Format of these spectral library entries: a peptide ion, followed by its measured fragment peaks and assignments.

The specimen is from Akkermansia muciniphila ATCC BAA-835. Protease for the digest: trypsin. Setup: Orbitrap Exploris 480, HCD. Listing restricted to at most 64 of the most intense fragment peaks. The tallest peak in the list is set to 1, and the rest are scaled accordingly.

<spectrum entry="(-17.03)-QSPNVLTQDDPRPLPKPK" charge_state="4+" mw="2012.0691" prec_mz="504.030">
<mz>101.0710 119.0818 120.0808 126.0548 129.1022 147.1129 159.0912 170.0919 171.0764 198.0872 199.0718 212.1030 216.0979 226.1548 230.1139 244.1655 254.1615 283.1766 311.1720 311.5389 359.1201 361.2036 361.6982 393.7534 409.1830 410.1750 419.2222 424.2575 424.6917 433.2062 457.8012 460.1680 464.2989 466.8058 469.3138 470.1556 474.2318 480.2569 481.2472 508.2513 509.2477 523.2327 531.7466 555.2404 578.3805 581.8322 594.3171 621.3364 625.3708 637.3547 645.8619 654.3090 679.4632 687.3783 689.4460 696.3857 743.9232 752.9291 753.4329 804.5073 865.4054 932.6063 994.5016 1148.6056</mz>
<intensity>0.04 0.02 0.05 0.04 0.13 0.04 0.02 0.03 0.06 0.06 0.03 0.10 0.02 0.13 0.03 0.31 0.05 0.03 0.08 0.03 0.02 0.03 0.02 0.04 0.16 0.06 0.05 0.03 0.03 0.04 0.11 0.05 0.05 1.00 0.03 0.02 0.02 0.07 0.04 0.25 0.10 0.05 0.06 0.07 0.04 0.04 0.02 0.04 0.03 0.04 0.07 0.02 0.03 0.02 0.30 0.16 0.02 0.03 0.03 0.03 0.05 0.07 0.02 0.04</intensity>
<annotation>"Imm-Q" "" "" "" "y_1-H2O" "y_1" "" "" "a_2" "" "b_2" "PN internal" "" "y_2-H2O" "TQ internal" "y_2" "PR internal" "" "PNV internal" "y_8^3" "QDD internal" "" "" "" "" "" "" "PNVL internal" "" "" "" "TQDD internal" "PRPL internal" "y_8^2" "y_4" "" "" "" "" "" "" "" "" "" "" "y_10^2" "" "" "" "y_11-NH3^2" "y_11^2" "" "" "y_12-H2O^2" "PRPLPK internal" "y_12^2" "y_13-H2O^2" "y_13^2" "y_13^2+i" "" "" "y_8" "" ""</annotation>
</spectrum>
Confidence in the match: 0.90

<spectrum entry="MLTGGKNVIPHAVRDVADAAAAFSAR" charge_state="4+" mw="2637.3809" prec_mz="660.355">
<mz>102.0550 104.0530 110.0713 120.0808 129.1022 136.0755 143.1180 157.1336 171.1129 175.1189 185.1284 217.1369 242.1506 245.1313 314.1725 430.2592 431.2595 480.2575 514.2549 551.2935 575.6313 578.8529 619.8768 620.3503 622.3322 640.3396 641.0220 649.3508 670.3904 672.3549 673.0266 684.3998 693.3688 705.0400 728.3882 733.9335 738.0579 738.3999 745.8909 746.3956 764.4061 765.0764 776.0888 783.1694 783.4136 792.4318 798.7687 801.4285 814.4232 836.4599 858.4056 862.9474 886.4605 896.4927 899.9760 900.4741 919.4866 919.9937 961.0379 967.5207 973.5160 1025.5587 1026.0518 1026.5321</mz>
<intensity>0.10 0.19 0.13 0.43 0.56 0.21 0.23 0.44 0.16 0.18 0.25 0.49 0.16 0.14 0.10 0.14 0.19 0.21 0.13 0.30 0.13 0.21 0.20 0.31 0.26 0.10 0.14 0.18 0.15 0.13 0.13 0.54 0.13 0.19 0.13 0.32 0.20 0.35 0.21 0.21 0.17 0.12 0.12 0.13 0.15 0.25 0.35 0.24 0.16 0.10 0.12 1.00 0.13 0.23 0.12 0.15 0.11 0.14 0.34 0.28 0.13 0.10 0.25 0.15</intensity>
<annotation>"" "Imm-M" "Imm-H" "Imm-F" "" "" "AV-CO internal" "" "AV internal" "y_1" "" "a_2" "" "b_2" "" "" "" "y_4" "" "y_5" "y_17^3" "" "" "" "y_6" "" "" "b_19^3" "" "" "b_20^3" "" "y_7" "" "" "" "" "" "y_15^2" "y_8-H2O" "y_8" "y_23^3" "" "" "b_8-H2O" "" "y_24^3" "b_8" "y_16^2" "y_25^3" "" "y_17^2" "" "b_9-H2O" "" "" "y_18^2" "y_18^2+i" "" "" "b_19^2" "" "y_20^2" ""</annotation>
</spectrum>
Confidence in the match: 0.99

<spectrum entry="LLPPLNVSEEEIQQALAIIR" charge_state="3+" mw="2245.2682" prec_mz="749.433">
<mz>101.0711 102.0551 104.0527 110.0712 120.0807 129.1022 136.0750 169.1330 175.1192 197.1273 199.1069 199.1805 201.1225 227.1035 227.1758 240.0970 242.1496 257.1247 259.0914 288.2038 308.1958 311.1302 383.7488 401.2865 422.2380 432.2571 447.7806 472.3248 498.2342 521.3090 554.7745 585.4093 608.3311 648.4022 656.4470 682.8414 683.3298 718.3552 737.3804 747.4796 767.4697 784.5048 866.4299 873.9799 888.4665 895.5439 912.5649 945.5012 963.5324 976.5300 977.4625 978.4498 995.4683 1002.5336 1010.5563 1025.6268 1026.0461 1081.5970 1091.5276 1092.5747 1108.5558 1221.6324 1236.6091 1334.7053</mz>
<intensity>0.26 0.28 0.06 0.13 0.14 0.29 0.11 0.07 0.29 0.07 0.09 0.32 0.07 0.14 0.21 0.07 0.14 0.15 0.11 0.22 0.07 0.06 0.08 0.24 0.09 0.16 0.20 0.52 0.08 0.18 0.11 0.72 0.09 0.06 0.86 0.12 0.10 0.26 0.18 0.14 0.08 0.89 0.36 0.19 0.11 0.21 0.70 0.06 0.06 0.06 0.06 0.08 1.00 0.09 0.44 0.12 0.06 0.06 0.06 0.07 0.38 0.25 0.09 0.09</intensity>
<annotation>"Imm-Q" "Imm-E" "" "" "" "" "" "" "y_1" "" "" "a_2" "" "" "b_2" "" "IQ internal" "QQ internal" "EE internal" "y_2" "LPP internal" "" "" "y_3" "PPLN internal" "" "" "y_4" "" "PPLNV internal" "" "y_5" "" "b_6" "y_6" "" "" "" "" "b_7" "y_7-NH3" "y_7" "" "" "" "y_8-NH3" "y_8" "" "" "" "" "" "" "" "y_18^2" "" "" "" "" "" "" "b_11" "" "b_12"</annotation>
</spectrum>
Confidence in the match: 0.99

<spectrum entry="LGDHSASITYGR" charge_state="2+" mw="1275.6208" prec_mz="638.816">
<mz>110.0713 129.1022 136.0756 147.1126 158.0921 175.1190 178.1338 186.1239 215.1137 225.0982 232.1411 251.1500 253.0931 310.1146 341.2189 365.2192 378.1764 395.2036 397.1467 423.1989 464.2249 479.2248 482.2363 487.2462 492.2198 493.3119 496.2514 510.2296 511.3232 512.2524 528.7988 535.2629 536.2477 542.3650 542.7639 544.7589 553.2731 553.7656 557.3069 563.2559 573.2704 581.2678 582.2753 609.3347 620.8085 621.2994 621.4111 629.8124 650.2889 668.2985 696.3673 763.3775 765.4285 767.4045 781.3858 836.4255 854.4372 864.4174 876.4568 882.4304 928.4919 991.4968 1106.5239 1163.5358</mz>
<intensity>0.37 0.14 0.06 0.03 0.03 0.07 0.03 0.04 0.03 0.10 0.04 0.03 0.07 0.05 0.05 0.03 0.05 0.35 0.03 0.21 0.03 0.02 0.05 0.18 0.07 0.04 0.59 0.15 0.04 0.04 0.03 0.02 0.04 0.03 0.03 0.08 0.02 0.14 0.07 0.06 0.11 0.08 0.30 0.11 0.07 0.06 0.03 0.49 0.04 0.05 0.37 0.05 0.05 0.58 0.03 0.07 1.00 0.06 0.02 0.03 0.07 0.08 0.02 0.03</intensity>
<annotation>"Imm-H" "" "Imm-Y" "" "y_1-NH3" "y_1" "" "" "y_2-NH3" "HS internal" "y_2" "" "DH internal" "GDH internal" "" "" "y_3-NH3" "y_3" "GDHS internal" "b_4" "" "y_4-NH3" "a_5" "y_9-H2O^2" "b_5-H2O" "" "y_4" "b_5" "" "" "" "" "" "" "" "y_10-H2O^2" "a_6" "y_10^2" "" "b_6-H2O" "y_11-H2O^2" "b_6" "y_11^2" "y_5" "" "" "" "parent-H2O^2" "b_7-H2O" "b_7" "y_6" "b_8-H2O" "" "y_7" "b_8" "y_8-H2O" "y_8" "b_9-H2O" "" "b_9" "" "y_9" "y_10" "y_11"</annotation>
</spectrum>
Confidence in the match: 0.99